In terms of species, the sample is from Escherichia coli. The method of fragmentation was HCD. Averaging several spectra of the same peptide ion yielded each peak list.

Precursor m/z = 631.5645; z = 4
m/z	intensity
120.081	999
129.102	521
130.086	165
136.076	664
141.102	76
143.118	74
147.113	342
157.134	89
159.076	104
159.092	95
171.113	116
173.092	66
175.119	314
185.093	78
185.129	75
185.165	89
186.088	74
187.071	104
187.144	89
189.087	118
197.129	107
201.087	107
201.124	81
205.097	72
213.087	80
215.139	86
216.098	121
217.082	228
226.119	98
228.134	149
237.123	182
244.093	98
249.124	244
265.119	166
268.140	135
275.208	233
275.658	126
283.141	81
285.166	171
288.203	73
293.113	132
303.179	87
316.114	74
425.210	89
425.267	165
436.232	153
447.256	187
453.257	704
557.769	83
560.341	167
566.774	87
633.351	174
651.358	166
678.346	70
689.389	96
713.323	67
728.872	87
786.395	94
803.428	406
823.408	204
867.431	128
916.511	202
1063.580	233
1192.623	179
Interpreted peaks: 120.081: immonium F, 129.102: y1-18, 130.086: y1-17, 136.076: immonium Y, 143.118: int. LG-28, 147.113: y1, 159.076: int. DA-28, 171.113: int. LG, 173.092: int. AE-28, 187.071: int. DA, 189.087: int. TD-28, 201.087: int. AE, 216.098: int. NE-28, 217.082: int. TD, 228.134: int. IN, 237.123: int. TY-28, 244.093: int. NE, 265.119: int. TY, 268.140: b2-17, 275.208: y2, 275.658: b5(2+), 285.166: b2, 293.113: int. YE, 316.114: int. DAE, 425.210: b8-18(2+), 425.267: a4, 436.232: b4-17, 447.256: y4, 453.257: b4, 560.341: y5, 633.351: b6-18, 651.358: b6, 678.346: y11(2+), 689.389: y6, 728.872: y12(2+), 786.395: y7-17, 803.428: y7, 867.431: b8, 916.511: y8, 1063.580: y9, 1192.623: y10
Proposed sequence: QRPAPTTDAETYEFINELGDKK (confidence 99%)
Modifications: none
Formula: C110H171N29O39
Order not shown by the fragments: Q1-R2, P3-A4, T7-D8, A9-E10, G19-D20